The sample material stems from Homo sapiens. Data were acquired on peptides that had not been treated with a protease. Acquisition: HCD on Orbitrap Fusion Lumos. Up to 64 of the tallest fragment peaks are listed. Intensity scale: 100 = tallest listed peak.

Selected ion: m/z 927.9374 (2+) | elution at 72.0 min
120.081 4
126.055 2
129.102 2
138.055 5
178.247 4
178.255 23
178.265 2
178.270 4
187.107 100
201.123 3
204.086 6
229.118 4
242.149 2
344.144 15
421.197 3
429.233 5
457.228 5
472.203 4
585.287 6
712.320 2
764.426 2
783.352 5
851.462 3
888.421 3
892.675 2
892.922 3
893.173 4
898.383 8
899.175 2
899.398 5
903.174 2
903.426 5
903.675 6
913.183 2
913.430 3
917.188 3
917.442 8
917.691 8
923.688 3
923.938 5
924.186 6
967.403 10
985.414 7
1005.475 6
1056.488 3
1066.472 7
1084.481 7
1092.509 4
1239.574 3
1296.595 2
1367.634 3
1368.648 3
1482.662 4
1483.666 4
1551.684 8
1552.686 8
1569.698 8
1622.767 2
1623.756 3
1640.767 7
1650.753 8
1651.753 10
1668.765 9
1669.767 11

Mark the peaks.
187.11 y2 +PA, 229.12 b2 +LD, 344.14 b3 +D, 457.23 b4 +L, 585.29 b5 +Q, 1005.48 b8 +PWH, 1092.51 b9 +S, 1239.57 b10 +F, 1296.60 b11 +G, 1367.63 b12 +A, 1482.66 b13 +D, 1569.70 b14 +S, 1668.77 b15 +V, 1551.68 b14-H2O, 1650.75 b15-H2O, 201.12 a2, 429.23 a4, 1640.77 a15, 242.15 int LQ, 421.20 int PWH, 472.20 int DDLQ, 712.32 int PWHSFG, 120.08 F immonium, 1368.65 b12 13C, 1483.67 b13 13C, 1552.69 b14-H2O 13C, 1651.75 b15-H2O 13C, 1669.77 b15 13C

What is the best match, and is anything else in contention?
LDDLQPWHSFGADSVPA
Estimated confidence: 0.99

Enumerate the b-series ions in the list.
b2, b3, b4, b5, b8, b9, b10, b11, b12, b13, b14 and b15.

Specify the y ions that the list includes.
y2.

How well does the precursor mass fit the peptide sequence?
The error is +1.0 ppm relative to the theoretical m/z of 927.9365.

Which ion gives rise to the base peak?
mz=187.107; ion=y2; description=the last 2 residues (PA), charge 1+